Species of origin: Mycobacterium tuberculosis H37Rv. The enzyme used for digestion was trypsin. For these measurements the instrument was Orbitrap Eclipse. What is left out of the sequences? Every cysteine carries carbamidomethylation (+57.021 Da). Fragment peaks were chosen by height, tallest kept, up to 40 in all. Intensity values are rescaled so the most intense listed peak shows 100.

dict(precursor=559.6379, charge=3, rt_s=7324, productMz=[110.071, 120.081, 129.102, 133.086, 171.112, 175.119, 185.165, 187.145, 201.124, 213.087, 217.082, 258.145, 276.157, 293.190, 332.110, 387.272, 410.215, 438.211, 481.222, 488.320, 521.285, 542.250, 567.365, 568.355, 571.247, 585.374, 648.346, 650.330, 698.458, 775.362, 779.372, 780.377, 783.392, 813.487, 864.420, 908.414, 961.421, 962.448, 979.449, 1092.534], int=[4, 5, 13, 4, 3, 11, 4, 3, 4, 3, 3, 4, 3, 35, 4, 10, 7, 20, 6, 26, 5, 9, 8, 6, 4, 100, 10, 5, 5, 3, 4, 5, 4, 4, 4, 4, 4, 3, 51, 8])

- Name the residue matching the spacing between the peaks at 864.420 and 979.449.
  The residue matching the gap of 115.029 is aspartate (D), residue mass 115.027.

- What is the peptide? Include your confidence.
  1. AGTAHPISEDLPTLVR | high, 99%

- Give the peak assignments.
  Imm-H 110.071; y1 175.119; int IS 201.124; int SE 217.082; y5²⁺ 293.190; int SED 332.110; y3 387.272; a5 410.215; b5 438.211; b10-H2O²⁺ 481.222; y4 488.320; int PISED 542.250; y5-H2O 567.365; y5 585.374; b7 648.346; y6 698.458; y7 813.487; b9 864.420; b10 979.449; b11 1092.534

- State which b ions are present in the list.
  b5, b7, b9, b10 and b11.

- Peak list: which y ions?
  y1, y3, y4, y5, y6 and y7.